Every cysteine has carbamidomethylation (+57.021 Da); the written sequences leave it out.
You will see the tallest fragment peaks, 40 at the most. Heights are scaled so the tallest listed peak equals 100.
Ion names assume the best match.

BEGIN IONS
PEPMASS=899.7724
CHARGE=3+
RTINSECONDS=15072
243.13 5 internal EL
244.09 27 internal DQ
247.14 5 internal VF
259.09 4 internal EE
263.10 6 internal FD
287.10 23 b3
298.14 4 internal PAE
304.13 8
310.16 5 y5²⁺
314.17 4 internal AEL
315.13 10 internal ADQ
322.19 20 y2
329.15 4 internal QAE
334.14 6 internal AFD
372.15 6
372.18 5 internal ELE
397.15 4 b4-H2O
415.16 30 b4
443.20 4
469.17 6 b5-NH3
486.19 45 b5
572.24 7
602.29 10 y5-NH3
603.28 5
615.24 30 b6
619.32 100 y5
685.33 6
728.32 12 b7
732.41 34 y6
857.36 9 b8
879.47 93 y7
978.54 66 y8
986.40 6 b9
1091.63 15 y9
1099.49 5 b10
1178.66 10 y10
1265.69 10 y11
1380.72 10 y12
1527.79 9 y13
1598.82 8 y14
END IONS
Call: (carb)-GADQAELEEIAFDSSLVFIPAEFR
Certainty: 99%
Modified residues: carbamylation on the N-terminus; Chemical formula: C121H181N29O41; Bonds covered: 18 of 23; Protein: Collagen alpha-3(VI) chain (COL6A3, P12111); Residues: 586-609; Taxon: Homo sapiens; Order not fixed by the main ion series: G1-D3, P20-E22, F23-R24

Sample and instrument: Sample source (organism): Homo sapiens. Sample details: material: high-grade serous ovarian tumour tissue; clinical group: high-grade serous ovarian cancer. Proteolysis: trypsin. Frag. method: HCD.